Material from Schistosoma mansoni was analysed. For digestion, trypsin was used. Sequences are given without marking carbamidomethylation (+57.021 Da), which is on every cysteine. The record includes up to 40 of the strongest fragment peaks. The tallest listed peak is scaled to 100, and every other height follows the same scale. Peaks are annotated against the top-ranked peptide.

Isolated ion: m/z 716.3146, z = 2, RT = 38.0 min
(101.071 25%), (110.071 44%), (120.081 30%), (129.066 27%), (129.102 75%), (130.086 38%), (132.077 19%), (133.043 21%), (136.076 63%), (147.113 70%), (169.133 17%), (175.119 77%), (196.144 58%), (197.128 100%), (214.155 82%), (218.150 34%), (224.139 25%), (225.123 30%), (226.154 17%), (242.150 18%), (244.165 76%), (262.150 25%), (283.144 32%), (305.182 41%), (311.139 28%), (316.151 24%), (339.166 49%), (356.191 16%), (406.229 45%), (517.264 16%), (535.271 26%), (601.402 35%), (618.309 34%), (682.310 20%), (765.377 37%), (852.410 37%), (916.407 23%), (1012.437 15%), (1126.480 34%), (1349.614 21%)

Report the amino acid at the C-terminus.
K, lysine.

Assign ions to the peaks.
y1 at 147.113; y2 at 218.150; y3 at 305.182; y4 at 406.229; y5 at 535.271; y6 at 682.310; y8 at 916.407; b2 at 242.150; b3 at 356.191; y1-H2O at 129.102; y1-NH3 at 130.086; y5-H2O at 517.264; y6-CH4SO at 618.309; y7-CH4SO at 765.377; y8-CH4SO at 852.410; y9-CH4SO at 1012.437; y10-CH4SO at 1126.480; b2-H2O at 224.139; b2-NH3 at 225.123; b3-NH3 at 339.166; a1 at 101.071; a2 at 214.155; immonium F at 120.081; immonium C(cam) at 133.043

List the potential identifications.
QLNCSFM(+15.99)ETSAK
Chance of being right: 0.99